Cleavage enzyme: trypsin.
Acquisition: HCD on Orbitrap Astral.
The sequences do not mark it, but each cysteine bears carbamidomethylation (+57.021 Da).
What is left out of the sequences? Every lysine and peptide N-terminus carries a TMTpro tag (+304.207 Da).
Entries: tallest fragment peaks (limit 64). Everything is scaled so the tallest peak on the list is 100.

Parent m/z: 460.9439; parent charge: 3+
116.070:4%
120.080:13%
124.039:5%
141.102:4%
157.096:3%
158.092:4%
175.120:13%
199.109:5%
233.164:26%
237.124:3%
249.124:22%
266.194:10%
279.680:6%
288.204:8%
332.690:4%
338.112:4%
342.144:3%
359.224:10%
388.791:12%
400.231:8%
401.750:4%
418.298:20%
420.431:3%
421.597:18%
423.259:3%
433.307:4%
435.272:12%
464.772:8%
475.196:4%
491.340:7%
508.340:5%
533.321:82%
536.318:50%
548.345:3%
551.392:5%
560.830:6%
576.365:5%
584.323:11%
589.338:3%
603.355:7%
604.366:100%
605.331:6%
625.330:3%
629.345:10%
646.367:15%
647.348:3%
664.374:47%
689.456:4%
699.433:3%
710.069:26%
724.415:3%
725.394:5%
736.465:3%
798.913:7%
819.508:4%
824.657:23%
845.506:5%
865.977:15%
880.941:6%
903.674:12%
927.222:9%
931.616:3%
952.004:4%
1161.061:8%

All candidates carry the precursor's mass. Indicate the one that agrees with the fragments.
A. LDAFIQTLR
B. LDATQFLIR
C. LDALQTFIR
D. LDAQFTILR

LDALQTFIR, choice C. Count the b and y ions that match: 5 for A, 6 for B, 10 for C and 5 for D.

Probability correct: 0.99
Peak assignments: 120.080 [imm. F], 158.092 [y1-NH3+], 175.120 [y1+], 249.124 [internal TF], 288.204 [y2+], 332.690 [y5++], 418.298 [b1+], 435.272 [y3+], 533.321 [b2+], 536.318 [y4+], 576.365 [a3+], 604.366 [b3+], 646.367 [y5-H2O+], 647.348 [y5-NH3+], 664.374 [y5+], 699.433 [b4-H2O+], 845.506 [b5+]